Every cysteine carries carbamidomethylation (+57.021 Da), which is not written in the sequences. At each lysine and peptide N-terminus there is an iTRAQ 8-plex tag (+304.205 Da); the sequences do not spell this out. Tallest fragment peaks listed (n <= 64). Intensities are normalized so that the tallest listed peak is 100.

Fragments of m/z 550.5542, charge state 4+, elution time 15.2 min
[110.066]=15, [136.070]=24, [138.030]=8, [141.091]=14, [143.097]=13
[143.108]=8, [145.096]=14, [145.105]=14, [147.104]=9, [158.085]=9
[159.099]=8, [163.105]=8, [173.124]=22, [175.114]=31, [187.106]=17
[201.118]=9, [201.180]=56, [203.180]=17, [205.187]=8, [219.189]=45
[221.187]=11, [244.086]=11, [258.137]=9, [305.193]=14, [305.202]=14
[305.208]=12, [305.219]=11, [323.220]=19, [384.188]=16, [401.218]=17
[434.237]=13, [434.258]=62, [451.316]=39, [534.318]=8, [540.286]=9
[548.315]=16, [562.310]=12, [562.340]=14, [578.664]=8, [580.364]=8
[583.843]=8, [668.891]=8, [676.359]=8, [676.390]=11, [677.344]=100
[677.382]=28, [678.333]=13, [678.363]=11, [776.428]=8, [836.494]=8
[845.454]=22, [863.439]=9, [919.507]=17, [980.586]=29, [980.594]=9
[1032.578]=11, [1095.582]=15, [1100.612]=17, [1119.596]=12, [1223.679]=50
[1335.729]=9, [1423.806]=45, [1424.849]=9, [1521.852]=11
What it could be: {"EQDVSLGAN[Deamidated]KFPER": "98%"}
PTMs: deamidation on N9 | Share of listed intensity explained: 35% | Backbone bonds with an ion: 9 of 13 | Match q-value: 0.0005 | Residues the ladder does not order: G7-A8, K10-F11, P12-R14
Marked peaks: y3 (401.218), y5 (980.586), y6²⁺ (548.315), y8 (1223.679), y9²⁺ (668.891), y10 (1423.806), b1 (434.258), b2 (562.310), b3 (677.344), b4 (776.428), b5 (863.439), y3-NH3 (384.188), b5-H2O (845.454), a2 (534.318)

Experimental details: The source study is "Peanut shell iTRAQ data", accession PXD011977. Species sampled: Arachis hypogaea. Sample conditions: run type: fraction series; material: shell; extract: high-pH reversed-phase peptide fraction; itraq channels: mixed treatment conditions. Proteins were proteolysed with trypsin. Mass spectrometer used: TripleTOF 5600.